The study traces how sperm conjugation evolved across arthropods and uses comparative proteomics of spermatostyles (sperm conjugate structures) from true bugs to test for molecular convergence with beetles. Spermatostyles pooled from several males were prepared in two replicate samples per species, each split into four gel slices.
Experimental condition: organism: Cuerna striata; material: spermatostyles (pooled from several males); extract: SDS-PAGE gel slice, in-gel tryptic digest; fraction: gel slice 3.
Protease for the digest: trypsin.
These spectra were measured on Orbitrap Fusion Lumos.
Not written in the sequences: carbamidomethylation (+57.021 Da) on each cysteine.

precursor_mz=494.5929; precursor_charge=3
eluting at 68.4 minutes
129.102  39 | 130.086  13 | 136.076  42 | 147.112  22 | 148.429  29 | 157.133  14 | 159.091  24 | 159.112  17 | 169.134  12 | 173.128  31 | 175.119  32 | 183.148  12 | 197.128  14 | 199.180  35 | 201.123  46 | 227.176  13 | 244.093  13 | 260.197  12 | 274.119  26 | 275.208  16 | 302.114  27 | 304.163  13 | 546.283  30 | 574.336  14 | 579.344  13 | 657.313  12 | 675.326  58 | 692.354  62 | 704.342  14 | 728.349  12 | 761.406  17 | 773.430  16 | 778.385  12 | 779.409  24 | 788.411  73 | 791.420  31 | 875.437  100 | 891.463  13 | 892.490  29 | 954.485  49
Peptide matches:
#1 ILDWYVSNTDKK	99%
Modified residues: none | Elemental formula: C68H104N16O21 | Precursor mass error: +0.5 ppm | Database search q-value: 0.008 | Neutral mass: 1480.757 Da | Order not shown by the fragments: D3-W4, S7-D10
Assigned peaks:
129.102  39 y1-H2O | 130.086  13 y1-NH3 | 136.076  42 immonium Y | 147.112  22 y1 | 148.429  29 ? | 157.133  14 ? | 159.091  24 immonium W | 159.112  17 ? | 169.134  12 ? | 173.128  31 ? | 175.119  32 ? | 183.148  12 ? | 197.128  14 ? | 199.180  35 a2 | 201.123  46 ? | 227.176  13 b2 | 244.093  13 ? | 260.197  12 ? | 274.119  26 ? | 275.208  16 y2 | 302.114  27 ? | 304.163  13 ? | 546.283  30 ? | 574.336  14 ? | 579.344  13 ? | 657.313  12 ? | 675.326  58 y6-NH3 | 692.354  62 y6 | 704.342  14 ? | 728.349  12 ? | 761.406  17 ? | 773.430  16 ? | 778.385  12 ? | 779.409  24 ? | 788.411  73 ? | 791.420  31 y7 | 875.437  100 ? | 891.463  13 ? | 892.490  29 ? | 954.485  49 y8